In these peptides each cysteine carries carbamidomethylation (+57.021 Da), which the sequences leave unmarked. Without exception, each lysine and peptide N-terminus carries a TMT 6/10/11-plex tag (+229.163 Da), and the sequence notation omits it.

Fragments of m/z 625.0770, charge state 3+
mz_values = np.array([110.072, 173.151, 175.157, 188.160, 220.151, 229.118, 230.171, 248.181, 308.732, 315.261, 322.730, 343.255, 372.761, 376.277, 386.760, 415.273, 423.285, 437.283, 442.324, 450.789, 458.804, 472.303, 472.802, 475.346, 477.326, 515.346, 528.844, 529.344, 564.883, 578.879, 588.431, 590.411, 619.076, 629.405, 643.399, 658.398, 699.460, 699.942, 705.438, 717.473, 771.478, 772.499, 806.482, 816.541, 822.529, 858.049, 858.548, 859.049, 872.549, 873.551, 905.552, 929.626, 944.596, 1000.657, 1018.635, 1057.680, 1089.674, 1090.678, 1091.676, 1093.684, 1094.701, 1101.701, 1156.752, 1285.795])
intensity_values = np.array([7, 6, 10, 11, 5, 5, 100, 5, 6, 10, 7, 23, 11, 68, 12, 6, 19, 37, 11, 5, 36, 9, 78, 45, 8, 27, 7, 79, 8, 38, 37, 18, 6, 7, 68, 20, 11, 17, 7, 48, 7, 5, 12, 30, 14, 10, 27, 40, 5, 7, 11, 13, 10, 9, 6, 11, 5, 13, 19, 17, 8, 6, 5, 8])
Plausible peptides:
- DLEKLDLVIK 40%
- DLEKLDLIVK 10%
The order of two neighbouring residues is in doubt.
Observed mass: 1872.209 Da
Interpreted peaks (best match): 230.171 is cleaved tag, 376.277 is y1, 472.802 is b4^2+, 529.344 is b5^2+, 588.431 is y3, 619.076 is precursor-H2O^3+, 643.399 is b7^2+, 699.460 is y8-H2O^2+, 816.541 is y5, 929.626 is y6, 944.596 is b4, 1057.680 is b5, 1285.795 is b7

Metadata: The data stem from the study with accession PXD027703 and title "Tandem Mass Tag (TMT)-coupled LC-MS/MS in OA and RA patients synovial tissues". The biological material was derived from Homo sapiens. Sample conditions: run type: fraction series; material: synovial tissue; mixed groups: rheumatoid arthritis pools and osteoarthritis pools; extract: high pH reversed-phase peptide fraction. The sample was digested using trypsin. For these measurements the instrument was Q Exactive and fragmentation was done by HCD.